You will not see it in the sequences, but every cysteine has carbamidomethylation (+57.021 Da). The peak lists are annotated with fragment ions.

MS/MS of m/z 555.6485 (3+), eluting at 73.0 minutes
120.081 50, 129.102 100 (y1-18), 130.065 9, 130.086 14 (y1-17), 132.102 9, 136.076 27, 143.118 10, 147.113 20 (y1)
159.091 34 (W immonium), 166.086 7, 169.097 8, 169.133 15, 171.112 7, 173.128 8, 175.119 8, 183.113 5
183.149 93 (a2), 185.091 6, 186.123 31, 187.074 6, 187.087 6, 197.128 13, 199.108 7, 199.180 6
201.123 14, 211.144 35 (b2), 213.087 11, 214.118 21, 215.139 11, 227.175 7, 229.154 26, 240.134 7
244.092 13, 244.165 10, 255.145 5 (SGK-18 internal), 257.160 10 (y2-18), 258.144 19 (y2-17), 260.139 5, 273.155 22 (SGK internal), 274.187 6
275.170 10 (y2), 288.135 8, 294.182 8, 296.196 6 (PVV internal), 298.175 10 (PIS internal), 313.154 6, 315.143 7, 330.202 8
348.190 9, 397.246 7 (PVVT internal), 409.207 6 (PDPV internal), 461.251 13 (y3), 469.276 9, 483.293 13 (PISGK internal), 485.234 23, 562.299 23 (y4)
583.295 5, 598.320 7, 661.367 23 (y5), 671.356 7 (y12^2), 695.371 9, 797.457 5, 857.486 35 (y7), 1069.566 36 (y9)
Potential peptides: {"IPISGKPDPVVTWQK": "99%"}
Molecular formula: C78H125N19O21
Calculated mass: 1663.9297 Da
Error: -3.6 ppm
Share of listed intensity explained: 53%
Bonds covered: 9 of 14
From protein: Titin isoform X1 (ttn.2, A0AC58GHF7)

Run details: The sample was obtained from Danio rerio. Experimental condition: material: whole larvae; time: 6 days post fertilization. Proteolysis was carried out with trypsin. Acquisition instrument: Q Exactive.